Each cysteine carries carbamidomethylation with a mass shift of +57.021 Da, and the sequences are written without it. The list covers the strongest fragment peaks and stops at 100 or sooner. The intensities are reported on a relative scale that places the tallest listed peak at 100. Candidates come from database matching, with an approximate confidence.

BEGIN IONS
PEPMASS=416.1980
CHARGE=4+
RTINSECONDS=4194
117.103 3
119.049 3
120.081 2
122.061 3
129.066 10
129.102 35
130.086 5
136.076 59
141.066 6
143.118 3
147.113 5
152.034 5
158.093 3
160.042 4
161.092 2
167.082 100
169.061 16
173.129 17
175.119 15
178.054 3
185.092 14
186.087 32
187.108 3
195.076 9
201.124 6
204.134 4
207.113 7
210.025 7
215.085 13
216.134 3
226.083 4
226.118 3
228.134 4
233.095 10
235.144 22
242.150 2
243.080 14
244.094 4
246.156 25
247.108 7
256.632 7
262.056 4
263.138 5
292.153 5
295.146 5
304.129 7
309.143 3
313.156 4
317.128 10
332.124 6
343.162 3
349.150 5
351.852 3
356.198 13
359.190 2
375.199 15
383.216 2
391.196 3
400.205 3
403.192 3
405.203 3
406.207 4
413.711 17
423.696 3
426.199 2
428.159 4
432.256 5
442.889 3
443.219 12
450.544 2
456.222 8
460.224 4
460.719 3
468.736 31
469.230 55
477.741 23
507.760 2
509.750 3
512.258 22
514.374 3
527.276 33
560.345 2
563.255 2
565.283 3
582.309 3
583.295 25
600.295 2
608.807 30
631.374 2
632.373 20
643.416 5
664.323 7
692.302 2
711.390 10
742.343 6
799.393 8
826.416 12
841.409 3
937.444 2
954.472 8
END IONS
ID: EMGQYVQDKAHEAR [high]
Theoretical neutral mass: 1660.7628 Da
Precursor error: +0.1 ppm
Intensity explained: 55%
Bonds covered: 10 of 13
Protein: Oleosin 20.3 kDa (OL2, Q42431)
Residues: 160-173
Organism: Arabidopsis thaliana
Explained peaks:
175.119  y(1) +R
246.156  y(2) +A
375.199  y(3) +E
512.258  y(4) +H
256.632  y(4)^2
583.295  y(5) +A
292.153  y(5)^2
711.390  y(6) +K
356.198  y(6)^2
826.416  y(7) +D
413.711  y(7)^2
954.472  y(8) +Q
477.741  y(8)^2
527.276  y(9)^2 +V
351.852  y(9)^3
608.807  y(10)^2 +Y
406.207  y(10)^3
158.093  y(1)-17
565.283  y(5)-18
405.203  y(7)-17^2
937.444  y(8)-17
468.736  y(8)-18^2
469.230  y(8)-17^2
600.295  y(10)-17^2
664.323  y(11)-17^2
243.080  b(2)-18
428.159  b(4)-18
233.095  a(2)
186.087  GQ internal
228.134  VQ internal
235.144  YV-28 internal
244.094  QD internal
263.138  YV internal
317.128  MGQ internal
343.162  VQD internal
349.150  GQY internal
391.196  QYV internal
136.076  imm Y

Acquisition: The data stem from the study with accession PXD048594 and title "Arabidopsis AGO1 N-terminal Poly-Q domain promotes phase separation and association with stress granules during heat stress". Organism of origin: Arabidopsis thaliana. Experimental condition: material: seedlings, GFP immunoprecipitate. The sample was digested using trypsin. Instrument = Q Exactive Plus.